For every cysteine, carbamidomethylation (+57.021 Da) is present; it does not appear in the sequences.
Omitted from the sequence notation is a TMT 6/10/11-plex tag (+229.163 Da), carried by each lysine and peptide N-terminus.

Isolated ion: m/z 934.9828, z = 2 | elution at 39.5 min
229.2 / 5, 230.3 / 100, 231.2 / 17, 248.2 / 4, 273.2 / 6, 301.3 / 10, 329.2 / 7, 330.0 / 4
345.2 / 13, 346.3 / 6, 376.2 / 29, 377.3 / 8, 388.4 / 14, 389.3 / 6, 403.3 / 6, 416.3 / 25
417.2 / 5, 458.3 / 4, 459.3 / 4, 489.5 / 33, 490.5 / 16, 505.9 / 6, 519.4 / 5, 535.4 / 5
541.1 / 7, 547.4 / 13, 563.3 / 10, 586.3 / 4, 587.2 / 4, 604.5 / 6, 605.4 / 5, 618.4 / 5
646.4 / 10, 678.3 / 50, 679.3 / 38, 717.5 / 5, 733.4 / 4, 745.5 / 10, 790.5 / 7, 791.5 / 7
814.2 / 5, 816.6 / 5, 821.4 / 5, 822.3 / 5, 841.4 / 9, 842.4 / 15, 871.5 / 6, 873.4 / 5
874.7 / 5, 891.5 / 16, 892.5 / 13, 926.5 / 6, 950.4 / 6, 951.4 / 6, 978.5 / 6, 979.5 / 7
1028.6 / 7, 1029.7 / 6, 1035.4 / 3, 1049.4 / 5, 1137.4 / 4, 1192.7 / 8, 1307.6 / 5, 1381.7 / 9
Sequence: WFDYHTGEDIK, 99%
Mods: only the fixed ones
Formula: C82[13C]8H127N17[15N]2O24
Calculated monoisotopic mass: 1867.9510 Da
Precursor error: +0.0 ppm
Matched intensity: 36%
Protein: Sucrase-isomaltase, intestinal (Sis, F8VQM5)
Observed mass: 1867.951 Da
Assignments: 376.2 -> y1 +K, 489.5 -> y2 +I, 604.5 -> y3 +D, 733.4 -> y4 +E, 790.5 -> y5 +G, 891.5 -> y6 +T, 1028.6 -> y7 +H, 416.3 -> b1 +W, 563.3 -> b2 +F, 678.3 -> b3 +D, 841.4 -> b4 +Y, 978.5 -> b5 +H, 586.3 -> y3-H2O, 873.4 -> y6-H2O, 388.4 -> a1, 535.4 -> a2, 377.3 -> y1 isotope, 417.2 -> b1 isotope, 1029.7 -> y7 isotope

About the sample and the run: Sample organism: Mus musculus. Protease used: trypsin. Recorded on Orbitrap Eclipse. Expect fragment mass errors of up to 0.5 m/z.